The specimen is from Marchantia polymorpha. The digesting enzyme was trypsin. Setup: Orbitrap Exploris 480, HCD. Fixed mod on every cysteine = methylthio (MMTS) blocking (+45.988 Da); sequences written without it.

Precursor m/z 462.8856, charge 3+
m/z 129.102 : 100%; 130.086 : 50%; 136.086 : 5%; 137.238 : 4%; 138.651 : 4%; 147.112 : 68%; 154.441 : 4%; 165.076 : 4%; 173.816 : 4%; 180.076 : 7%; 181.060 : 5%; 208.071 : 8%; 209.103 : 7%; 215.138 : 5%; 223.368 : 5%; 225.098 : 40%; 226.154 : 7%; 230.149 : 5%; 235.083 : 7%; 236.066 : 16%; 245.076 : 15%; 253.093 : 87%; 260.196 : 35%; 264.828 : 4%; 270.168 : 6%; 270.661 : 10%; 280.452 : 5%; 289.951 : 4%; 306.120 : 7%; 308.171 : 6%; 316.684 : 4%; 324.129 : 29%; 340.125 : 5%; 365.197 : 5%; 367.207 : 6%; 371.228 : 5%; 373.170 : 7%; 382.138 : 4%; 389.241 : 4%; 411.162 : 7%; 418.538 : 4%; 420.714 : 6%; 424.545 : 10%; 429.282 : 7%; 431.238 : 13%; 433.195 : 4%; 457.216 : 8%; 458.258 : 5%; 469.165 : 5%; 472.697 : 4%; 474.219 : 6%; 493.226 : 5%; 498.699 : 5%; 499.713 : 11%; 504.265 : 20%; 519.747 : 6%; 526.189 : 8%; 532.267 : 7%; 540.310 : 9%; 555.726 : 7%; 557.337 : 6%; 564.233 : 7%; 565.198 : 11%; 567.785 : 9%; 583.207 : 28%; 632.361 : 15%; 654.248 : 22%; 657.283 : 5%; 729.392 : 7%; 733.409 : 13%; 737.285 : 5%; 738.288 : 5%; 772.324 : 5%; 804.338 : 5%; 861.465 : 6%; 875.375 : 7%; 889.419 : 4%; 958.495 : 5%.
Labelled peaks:
m/z 147.112: y1
m/z 260.196: y2
m/z 389.241: y3
m/z 504.265: y4
m/z 632.361: y5
m/z 316.684: y5++
m/z 733.409: y6
m/z 367.207: y6++
m/z 861.465: y8
m/z 431.238: y8++
m/z 532.267: y10++
m/z 567.785: y11++
m/z 424.545: y12+++
m/z 253.093: b2
m/z 324.129: b3
m/z 411.162: b4
m/z 526.189: b5
m/z 583.207: b6
m/z 654.248: b7
m/z 499.713: b10++
m/z 564.233: b11++
m/z 129.102: y1-H2O
m/z 130.086: y1-NH3
m/z 371.228: y3-H2O
m/z 308.171: y5-NH3++
m/z 235.083: b2-H2O
m/z 306.120: b3-H2O
m/z 565.198: b6-H2O
m/z 737.285: b8-H2O
m/z 433.195: b9-H2O++
m/z 225.098: a2
m/z 457.216: parent-NH3+++
m/z 209.103: int. HA
m/z 230.149: int. TK
m/z 245.076: int. DE
m/z 373.170: int. KDE
m/z 474.219: int. TKDE
Candidate: DHASDGATKDEIK (confident)
Molecular formula: C56H91N17O24; Calculated mass: 1385.6423 Da; Cleavages seen: 12 of 12; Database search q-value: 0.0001; Protein: Multiple myeloma tumor-associated protein 2-like N-terminal domain-containing protein (Mp_4g03870, A0AAF6B619); Position in protein: 54-66; Order not shown by the fragments: none